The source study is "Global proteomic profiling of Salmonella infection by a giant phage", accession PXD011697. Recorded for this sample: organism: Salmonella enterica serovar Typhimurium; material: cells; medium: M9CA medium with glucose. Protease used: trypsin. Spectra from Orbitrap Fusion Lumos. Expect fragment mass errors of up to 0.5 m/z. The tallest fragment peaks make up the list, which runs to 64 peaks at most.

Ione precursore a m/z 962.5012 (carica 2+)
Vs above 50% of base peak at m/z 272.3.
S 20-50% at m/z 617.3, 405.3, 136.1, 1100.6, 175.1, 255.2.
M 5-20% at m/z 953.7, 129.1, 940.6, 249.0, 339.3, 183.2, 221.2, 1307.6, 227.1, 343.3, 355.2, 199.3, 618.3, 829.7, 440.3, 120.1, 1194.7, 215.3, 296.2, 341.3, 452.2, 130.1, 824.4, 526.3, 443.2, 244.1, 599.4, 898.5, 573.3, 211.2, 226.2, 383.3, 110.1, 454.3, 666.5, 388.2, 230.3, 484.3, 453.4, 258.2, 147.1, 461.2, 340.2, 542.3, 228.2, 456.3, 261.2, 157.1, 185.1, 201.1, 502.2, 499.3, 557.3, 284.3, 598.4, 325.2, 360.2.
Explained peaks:
175.1	y1
272.3	y2
824.4	y6
1194.7	y10
1307.6	y11
249.0	b2
405.3	b3
502.2	b4
617.3	b5
1100.6	b10
157.1	y1-H2O
255.2	y2-NH3
383.3	y3-H2O
388.2	b3-NH3
484.3	b4-H2O
599.4	b5-H2O
221.2	a2
953.7	prec-H2O^2
120.1	immonium F
136.1	immonium Y
618.3	b5 isotope
Top candidate: TFRPDIGLAEYLFEPR
ID confidence: 99%
Lower-ranked matches: none found
Modifications: none
Elemental formula: C90H134N22O25
Precursor mass error: -0.6 ppm
Explained intensity: 46%
Bonds covered: 8 of 15
Peptide ends: one end was not made by the enzyme